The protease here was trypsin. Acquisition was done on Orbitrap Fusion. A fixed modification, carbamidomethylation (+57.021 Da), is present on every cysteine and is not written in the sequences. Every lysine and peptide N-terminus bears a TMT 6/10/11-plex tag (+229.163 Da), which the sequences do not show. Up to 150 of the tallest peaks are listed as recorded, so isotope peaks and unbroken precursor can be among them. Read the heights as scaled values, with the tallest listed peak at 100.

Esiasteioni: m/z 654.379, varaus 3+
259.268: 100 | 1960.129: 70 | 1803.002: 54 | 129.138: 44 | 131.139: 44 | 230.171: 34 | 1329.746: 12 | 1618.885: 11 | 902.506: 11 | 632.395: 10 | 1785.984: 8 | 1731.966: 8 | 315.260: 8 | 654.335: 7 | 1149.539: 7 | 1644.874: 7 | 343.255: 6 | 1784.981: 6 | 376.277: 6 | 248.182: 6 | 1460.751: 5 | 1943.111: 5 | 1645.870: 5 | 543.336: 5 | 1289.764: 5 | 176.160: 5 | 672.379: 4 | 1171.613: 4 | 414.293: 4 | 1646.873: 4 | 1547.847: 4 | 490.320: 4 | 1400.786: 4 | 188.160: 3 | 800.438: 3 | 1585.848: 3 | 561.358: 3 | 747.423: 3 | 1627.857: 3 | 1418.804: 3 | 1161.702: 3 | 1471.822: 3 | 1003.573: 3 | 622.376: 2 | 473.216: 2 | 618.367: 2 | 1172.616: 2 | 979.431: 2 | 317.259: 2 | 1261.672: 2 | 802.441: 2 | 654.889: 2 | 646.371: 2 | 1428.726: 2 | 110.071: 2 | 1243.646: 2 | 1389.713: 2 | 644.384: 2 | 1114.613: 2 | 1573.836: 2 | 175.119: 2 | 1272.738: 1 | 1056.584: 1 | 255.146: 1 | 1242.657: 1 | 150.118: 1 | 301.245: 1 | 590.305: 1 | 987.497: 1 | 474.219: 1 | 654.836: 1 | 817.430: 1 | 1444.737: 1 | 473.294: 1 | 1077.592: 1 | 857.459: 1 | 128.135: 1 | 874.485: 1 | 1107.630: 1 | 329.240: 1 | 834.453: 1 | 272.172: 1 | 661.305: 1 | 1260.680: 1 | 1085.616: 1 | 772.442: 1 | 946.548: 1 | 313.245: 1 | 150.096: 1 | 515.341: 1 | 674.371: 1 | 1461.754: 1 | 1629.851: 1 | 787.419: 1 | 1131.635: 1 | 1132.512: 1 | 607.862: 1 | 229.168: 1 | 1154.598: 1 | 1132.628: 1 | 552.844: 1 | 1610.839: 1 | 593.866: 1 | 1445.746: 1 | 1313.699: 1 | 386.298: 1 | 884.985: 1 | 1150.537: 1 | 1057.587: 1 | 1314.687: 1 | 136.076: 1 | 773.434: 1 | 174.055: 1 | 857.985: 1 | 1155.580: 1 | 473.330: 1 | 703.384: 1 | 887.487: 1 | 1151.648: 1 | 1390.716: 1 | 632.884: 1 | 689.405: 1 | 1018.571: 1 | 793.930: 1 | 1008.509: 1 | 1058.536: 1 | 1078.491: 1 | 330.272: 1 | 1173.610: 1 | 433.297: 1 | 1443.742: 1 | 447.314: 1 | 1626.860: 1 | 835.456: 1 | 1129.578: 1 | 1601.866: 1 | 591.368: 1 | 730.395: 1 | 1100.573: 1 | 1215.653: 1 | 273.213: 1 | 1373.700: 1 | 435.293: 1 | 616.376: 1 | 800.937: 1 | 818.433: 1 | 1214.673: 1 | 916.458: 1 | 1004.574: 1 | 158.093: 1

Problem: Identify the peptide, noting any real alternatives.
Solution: IAEEQGKDAANK
Confidence in the match: 99%

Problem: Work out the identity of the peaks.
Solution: tag reporter 129.14 | tag reporter 131.14 | tag ion 230.17 | b8 1329.75 | y11 1618.89 | y4 632.40 | a1 315.26 | b1 343.26 | y1 376.28 | b3 543.34 | y8 1289.76 | b4 672.38 | b2 414.29 | y10 1547.85 | y2 490.32 | b9 1400.79 | b5 800.44 | y3 561.36 | y5 747.42 | y9 1418.80 | y7 1161.70 | b10 1471.82 | a4 644.38 | y8-NH3 1272.74 | y2-NH3 473.29 | b6 857.46 | tag reporter 128.14 | a5 772.44 | a3 515.34 | b7++ 607.86 | y6++ 552.84 | a2 386.30 | y11-NH3 1601.87 | y5-NH3 730.40